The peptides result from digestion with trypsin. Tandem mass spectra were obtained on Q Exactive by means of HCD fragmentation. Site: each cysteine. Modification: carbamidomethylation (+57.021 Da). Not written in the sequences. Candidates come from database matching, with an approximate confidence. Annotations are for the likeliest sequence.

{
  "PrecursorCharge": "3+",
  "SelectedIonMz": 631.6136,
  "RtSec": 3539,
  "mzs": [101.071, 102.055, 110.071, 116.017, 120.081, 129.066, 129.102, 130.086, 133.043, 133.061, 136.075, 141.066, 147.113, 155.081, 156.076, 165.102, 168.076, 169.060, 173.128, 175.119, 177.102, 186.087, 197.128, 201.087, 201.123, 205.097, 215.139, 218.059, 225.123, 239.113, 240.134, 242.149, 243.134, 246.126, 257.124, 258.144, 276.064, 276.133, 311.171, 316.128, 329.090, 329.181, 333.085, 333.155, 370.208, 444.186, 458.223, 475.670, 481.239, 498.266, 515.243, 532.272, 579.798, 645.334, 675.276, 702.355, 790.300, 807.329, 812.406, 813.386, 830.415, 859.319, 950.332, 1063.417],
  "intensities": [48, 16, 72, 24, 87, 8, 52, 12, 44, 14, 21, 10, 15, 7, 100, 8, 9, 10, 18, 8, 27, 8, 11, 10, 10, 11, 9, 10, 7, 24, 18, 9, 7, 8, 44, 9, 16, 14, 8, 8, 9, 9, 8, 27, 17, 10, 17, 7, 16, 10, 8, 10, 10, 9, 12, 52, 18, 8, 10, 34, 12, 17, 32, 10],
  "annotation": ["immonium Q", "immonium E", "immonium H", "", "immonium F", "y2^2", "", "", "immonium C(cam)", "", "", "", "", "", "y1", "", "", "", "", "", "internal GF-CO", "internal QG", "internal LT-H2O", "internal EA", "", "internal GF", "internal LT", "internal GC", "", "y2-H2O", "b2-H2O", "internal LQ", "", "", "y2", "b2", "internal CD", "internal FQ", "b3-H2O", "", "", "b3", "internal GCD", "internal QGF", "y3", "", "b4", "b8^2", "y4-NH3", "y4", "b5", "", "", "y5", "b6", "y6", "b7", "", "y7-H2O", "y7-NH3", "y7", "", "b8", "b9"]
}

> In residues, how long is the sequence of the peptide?
It has 16 residues.

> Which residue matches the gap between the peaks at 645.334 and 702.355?
A difference of 57.021 is observed; it matches glycine (G), residue mass 57.021.

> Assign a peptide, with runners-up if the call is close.
KEAEGCDCLQGFQLTH, probability 99%